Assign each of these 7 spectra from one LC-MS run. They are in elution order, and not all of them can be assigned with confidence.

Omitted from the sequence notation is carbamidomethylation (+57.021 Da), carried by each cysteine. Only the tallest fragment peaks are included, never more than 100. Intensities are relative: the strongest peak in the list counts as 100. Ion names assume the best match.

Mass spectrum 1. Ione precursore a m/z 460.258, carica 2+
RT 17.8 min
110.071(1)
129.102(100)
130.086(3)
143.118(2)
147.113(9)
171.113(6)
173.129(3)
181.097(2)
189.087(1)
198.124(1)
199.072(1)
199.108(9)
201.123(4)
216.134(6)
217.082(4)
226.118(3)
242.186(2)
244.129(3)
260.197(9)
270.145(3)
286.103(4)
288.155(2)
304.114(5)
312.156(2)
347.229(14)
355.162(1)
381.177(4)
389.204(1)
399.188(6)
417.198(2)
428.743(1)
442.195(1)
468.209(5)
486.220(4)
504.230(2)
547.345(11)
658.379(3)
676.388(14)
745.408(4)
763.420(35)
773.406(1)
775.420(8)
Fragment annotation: none made
Best match: no reliable match

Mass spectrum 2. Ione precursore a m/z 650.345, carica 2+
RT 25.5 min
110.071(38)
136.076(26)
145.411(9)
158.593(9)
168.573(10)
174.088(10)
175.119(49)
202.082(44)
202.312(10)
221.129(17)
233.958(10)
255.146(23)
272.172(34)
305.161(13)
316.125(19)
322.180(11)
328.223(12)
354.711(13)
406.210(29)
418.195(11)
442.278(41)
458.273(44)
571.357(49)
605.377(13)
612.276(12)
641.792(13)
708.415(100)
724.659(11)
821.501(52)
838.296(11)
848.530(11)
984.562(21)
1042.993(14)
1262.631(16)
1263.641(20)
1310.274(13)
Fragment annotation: 110.071: immonium H; 136.076: immonium Y; 174.088: a2; 175.119: y1; 202.082: b2; 255.146: y2-NH3; 272.172: y2; 316.125: b3; 354.711: y6++; 458.273: y4; 571.357: y5; 708.415: y6; 821.501: y7; 984.562: y8
Best match: SNNYLHLSVPR
Estimated confidence: 0.99
Runners-up: nothing close
PTMs: none
Explained intensity: 62%
Cleavages seen: 8 of 10

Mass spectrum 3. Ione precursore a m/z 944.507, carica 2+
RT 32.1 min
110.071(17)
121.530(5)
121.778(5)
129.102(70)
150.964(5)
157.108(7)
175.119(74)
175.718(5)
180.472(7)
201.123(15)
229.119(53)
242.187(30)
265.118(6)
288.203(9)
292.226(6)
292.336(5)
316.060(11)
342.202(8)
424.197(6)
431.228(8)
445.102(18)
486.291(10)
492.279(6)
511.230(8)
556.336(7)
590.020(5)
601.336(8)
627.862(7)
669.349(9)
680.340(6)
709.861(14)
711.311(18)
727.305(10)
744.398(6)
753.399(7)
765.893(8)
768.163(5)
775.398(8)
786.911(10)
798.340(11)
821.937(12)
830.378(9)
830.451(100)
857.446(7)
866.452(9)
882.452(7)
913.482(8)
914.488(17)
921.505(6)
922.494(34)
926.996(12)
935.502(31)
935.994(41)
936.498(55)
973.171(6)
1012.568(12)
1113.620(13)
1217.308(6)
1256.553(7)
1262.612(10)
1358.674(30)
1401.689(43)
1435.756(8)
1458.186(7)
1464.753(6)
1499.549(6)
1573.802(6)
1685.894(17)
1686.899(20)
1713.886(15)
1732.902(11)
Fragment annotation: 110.071: immonium H; 157.108: y1-H2O; 175.119: y1; 201.123: a2; 229.119: b2; 242.187: internal LK; 288.203: y2; 342.202: b3; 669.349: y5-NH3; 709.861: y12++; 775.398: b7; 821.937: y14-NH3++; 830.451: y14++; 857.446: b15++; 882.452: y7-NH3; 935.502: parent-H2O++; 935.994: parent-NH3++; 936.498: parent-NH3++ iso1; 1012.568: y8; 1113.620: y9; 1401.689: y12-NH3; 1685.894: a15; 1686.899: a15 iso1; 1713.886: b15
Best match: VELKPGETLNVNFHLR and a sodium ion in place of a proton (+21.982 Da), position not fixed by the fragments
Estimated confidence: 0.40
Runners-up: nothing close

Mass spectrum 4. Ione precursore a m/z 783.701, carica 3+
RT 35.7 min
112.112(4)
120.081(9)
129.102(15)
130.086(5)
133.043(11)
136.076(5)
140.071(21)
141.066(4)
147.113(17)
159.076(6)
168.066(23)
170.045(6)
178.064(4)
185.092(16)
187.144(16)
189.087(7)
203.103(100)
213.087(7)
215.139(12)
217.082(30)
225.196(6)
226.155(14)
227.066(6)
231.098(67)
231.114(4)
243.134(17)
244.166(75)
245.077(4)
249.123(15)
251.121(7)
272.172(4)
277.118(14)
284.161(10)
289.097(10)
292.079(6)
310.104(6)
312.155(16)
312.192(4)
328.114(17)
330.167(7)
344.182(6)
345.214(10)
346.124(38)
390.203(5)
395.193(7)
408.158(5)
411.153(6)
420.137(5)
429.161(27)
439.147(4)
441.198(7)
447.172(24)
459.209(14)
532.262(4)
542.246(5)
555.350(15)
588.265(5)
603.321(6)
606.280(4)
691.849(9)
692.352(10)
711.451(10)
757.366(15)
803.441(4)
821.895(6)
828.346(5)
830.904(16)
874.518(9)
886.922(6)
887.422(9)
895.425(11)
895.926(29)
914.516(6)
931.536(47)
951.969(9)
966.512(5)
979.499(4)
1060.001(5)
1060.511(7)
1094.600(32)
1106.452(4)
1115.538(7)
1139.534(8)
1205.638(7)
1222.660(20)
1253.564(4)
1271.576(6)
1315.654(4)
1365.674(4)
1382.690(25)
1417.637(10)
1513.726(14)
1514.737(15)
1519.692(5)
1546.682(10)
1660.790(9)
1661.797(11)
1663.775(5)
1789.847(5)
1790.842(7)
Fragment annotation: 120.081: immonium F; 129.102: y1-H2O; 130.086: y1-NH3; 147.113: y1; 203.103: a2; 213.087: b2-H2O; 231.098: b2; 390.203: y4; 439.147: b4; 1060.001: y20++; 1060.511: y20++ iso1
Best match: ETADTDTADQVMASFKILAGDK with a sodium ion in place of a proton (+21.982 Da) (unlocalised)
Estimated confidence: 0.35
Runners-up: nothing close

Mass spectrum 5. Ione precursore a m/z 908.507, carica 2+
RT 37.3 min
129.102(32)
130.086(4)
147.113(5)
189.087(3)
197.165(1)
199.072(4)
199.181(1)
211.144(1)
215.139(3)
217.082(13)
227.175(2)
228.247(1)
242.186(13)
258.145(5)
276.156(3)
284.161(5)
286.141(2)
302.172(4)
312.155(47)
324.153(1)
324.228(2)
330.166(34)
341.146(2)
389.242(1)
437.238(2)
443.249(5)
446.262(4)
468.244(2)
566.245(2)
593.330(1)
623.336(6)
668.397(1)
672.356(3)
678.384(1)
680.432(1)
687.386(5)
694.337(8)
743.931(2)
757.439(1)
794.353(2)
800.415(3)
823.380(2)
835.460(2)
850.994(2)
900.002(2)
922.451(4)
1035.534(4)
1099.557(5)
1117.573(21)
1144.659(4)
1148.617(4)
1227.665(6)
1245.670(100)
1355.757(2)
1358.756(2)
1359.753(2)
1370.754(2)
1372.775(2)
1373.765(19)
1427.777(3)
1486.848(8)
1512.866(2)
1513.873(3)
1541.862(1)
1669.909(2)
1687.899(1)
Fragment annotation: 129.102: y1-H2O; 130.086: y1-NH3; 147.113: y1; 189.087: a2; 199.072: b2-H2O; 199.181: internal II-CO; 211.144: internal PL; 215.139: internal TI; 217.082: b2; 227.175: internal II; 242.186: internal IK; 258.145: y2-H2O; 276.156: y2; 302.172: a3; 312.155: b3-H2O; 324.228: internal PLL; 330.166: b3; 389.242: y3; 443.249: b4; 446.262: y4; 623.336: y11++; 668.397: b6; 672.356: y6; 678.384: y12-H2O++; 687.386: y12++; 743.931: y13++; 823.380: y7; 835.460: b15++; 850.994: y15++; 900.002: parent-NH3++; 922.451: y8; 1035.534: y9; 1144.659: b10; 1148.617: y10; 1227.665: y11-H2O; 1245.670: y11; 1355.757: y12-H2O; 1370.754: b12; 1373.765: y12; 1427.777: b13; 1486.848: y13; 1669.909: b15
Best match: DTIIKPLLVEPEGLEK and a sodium ion in place of a proton (+21.982 Da), position not fixed by the fragments
Estimated confidence: 0.90
Runners-up: nothing close

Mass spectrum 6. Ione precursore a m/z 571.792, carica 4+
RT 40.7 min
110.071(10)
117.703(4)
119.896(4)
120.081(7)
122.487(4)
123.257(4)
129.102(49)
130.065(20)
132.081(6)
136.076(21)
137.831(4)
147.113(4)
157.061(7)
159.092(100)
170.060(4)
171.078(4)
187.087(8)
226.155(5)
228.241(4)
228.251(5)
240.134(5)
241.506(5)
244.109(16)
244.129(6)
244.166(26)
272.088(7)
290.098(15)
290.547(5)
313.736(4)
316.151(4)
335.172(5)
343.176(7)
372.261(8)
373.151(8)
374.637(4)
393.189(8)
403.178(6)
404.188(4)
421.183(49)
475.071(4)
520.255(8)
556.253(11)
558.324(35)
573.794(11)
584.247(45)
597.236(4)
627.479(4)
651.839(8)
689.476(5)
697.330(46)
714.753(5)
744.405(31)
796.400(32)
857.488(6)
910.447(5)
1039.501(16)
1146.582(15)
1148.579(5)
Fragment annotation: 110.071: immonium H; 129.102: y1-H2O; 136.076: immonium Y; 147.113: y1; 159.092: immonium W; 226.155: y2-H2O; 244.109: internal WG; 244.129: internal GVS; 244.166: y2; 272.088: internal SSD-H2O; 290.098: internal SSD; 316.151: internal SDL; 343.176: internal VWG; 372.261: y3; 373.151: internal WGE; 393.189: a4; 421.183: b4; 520.255: b9++; 556.253: a5; 558.324: y5; 573.794: y10++; 584.247: b5; 651.839: y12++; 697.330: b6; 744.405: y6; 796.400: b7; 857.488: y7; 1039.501: b9; 1146.582: y10
Best match: [Delta:H(2)C(2)]-EGAHYLVWGVSSDLWGEKPK
Estimated confidence: 0.90
Runners-up: nothing close
PTMs: an acetaldehyde adduct on the N-terminus
Explained intensity: 80%
Cleavages seen: 13 of 19

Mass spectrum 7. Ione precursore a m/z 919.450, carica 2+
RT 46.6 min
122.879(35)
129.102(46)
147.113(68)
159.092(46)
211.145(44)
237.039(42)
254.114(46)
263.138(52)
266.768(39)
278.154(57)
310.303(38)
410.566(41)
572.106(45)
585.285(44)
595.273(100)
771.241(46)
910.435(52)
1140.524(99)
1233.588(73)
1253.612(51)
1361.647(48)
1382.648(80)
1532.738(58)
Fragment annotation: none made
Best match: not identified

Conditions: Origin (species): Homo sapiens. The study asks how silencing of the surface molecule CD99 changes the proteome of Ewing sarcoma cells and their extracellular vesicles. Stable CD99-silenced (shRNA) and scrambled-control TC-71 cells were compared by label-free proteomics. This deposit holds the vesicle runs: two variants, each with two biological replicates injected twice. Experimental condition: strain: TC-71; material: extracellular vesicles from cell culture medium; health: Ewing sarcoma; medium: IMDM with 10% vesicle-depleted fetal bovine serum; time: 24 h conditioning; extract: RIPA lysate, tryptic digest. The sample was digested using trypsin. The measurements were made on Q Exactive.